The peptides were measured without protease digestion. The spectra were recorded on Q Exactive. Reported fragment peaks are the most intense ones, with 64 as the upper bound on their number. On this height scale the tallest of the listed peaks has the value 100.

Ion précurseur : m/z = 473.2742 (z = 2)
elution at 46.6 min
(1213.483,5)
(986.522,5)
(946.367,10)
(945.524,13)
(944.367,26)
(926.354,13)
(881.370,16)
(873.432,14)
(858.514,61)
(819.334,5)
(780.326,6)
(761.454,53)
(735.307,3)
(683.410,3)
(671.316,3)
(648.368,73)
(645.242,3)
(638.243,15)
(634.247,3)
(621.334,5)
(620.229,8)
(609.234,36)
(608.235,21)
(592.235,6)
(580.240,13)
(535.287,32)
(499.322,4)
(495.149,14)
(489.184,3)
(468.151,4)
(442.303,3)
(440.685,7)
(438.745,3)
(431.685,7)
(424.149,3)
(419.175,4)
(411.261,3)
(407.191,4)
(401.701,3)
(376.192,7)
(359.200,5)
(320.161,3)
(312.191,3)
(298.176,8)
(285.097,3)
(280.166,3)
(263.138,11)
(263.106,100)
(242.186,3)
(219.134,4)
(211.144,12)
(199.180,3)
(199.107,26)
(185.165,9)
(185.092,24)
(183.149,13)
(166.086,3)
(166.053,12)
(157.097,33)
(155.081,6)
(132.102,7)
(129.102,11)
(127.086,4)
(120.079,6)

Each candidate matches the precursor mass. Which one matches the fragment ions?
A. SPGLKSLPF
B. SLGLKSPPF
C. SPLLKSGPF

SPLLKSGPF, option C. The b and y ions that match come to 6 for A, 5 for B and 12 for C.

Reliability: confident
Peak assignments: {"120.079": "immonium F", "157.097": "a2+", "166.086": "y1+", "185.092": "b2+", "263.138": "y2+", "280.166": "b3-H2O+", "298.176": "b3+", "320.161": "y3+", "407.191": "y4+", "411.261": "b4+", "442.303": "internal LLKS", "535.287": "y5+", "648.368": "y6+", "683.410": "b7+", "761.454": "y7+", "858.514": "y8+"}